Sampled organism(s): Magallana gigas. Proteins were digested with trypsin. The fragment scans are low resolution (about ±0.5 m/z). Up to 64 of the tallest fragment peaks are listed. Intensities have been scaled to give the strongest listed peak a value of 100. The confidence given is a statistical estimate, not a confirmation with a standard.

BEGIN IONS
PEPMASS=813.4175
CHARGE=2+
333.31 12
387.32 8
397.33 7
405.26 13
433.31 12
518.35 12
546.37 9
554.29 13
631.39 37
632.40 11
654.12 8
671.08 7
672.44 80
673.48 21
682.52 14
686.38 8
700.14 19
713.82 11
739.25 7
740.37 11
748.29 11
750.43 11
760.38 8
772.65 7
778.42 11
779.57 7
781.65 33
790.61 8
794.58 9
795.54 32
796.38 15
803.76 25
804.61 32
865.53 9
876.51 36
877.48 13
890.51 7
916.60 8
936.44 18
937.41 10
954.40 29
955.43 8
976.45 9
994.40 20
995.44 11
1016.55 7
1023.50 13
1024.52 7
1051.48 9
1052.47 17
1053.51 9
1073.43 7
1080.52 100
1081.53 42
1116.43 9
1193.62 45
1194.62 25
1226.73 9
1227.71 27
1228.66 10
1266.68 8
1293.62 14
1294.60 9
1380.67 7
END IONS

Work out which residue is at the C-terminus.
K, that is, lysine.

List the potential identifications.
#1 FDGILGM[+15.9949]GFPEISVK - confident, 99%

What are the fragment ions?
y3 333.31; y6 672.44; y8 876.51; y9 1023.50; y10 1080.52; y11 1193.62; y12++ 654.12; y13++ 682.52; b4 433.31; b5 546.37; b7 750.43; b9 954.40; b10 1051.48; b12 1293.62; b13 1380.67; b9-H2O 936.44; a4 405.26; a5 518.35; precursor-H2O++ 804.61; y6 iso1 673.48; y8 iso1 877.48; b9-H2O iso1 937.41; b9 iso1 955.43; y9 iso1 1024.52; y10 iso1 1081.53; y11 iso1 1194.62; b12 iso1 1294.60

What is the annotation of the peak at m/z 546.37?
For m/z 546.37, the assignment is b5: the first 5 residues (FDGIL), charge 1+.

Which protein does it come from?
Lysosomal aspartic protease (CGI_10009991, K1P5Z3), residues 175 to 189 (not unique: other genes encoding it, 4).

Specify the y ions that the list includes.
y3, y6, y8, y9, y10, y11, y12 and y13.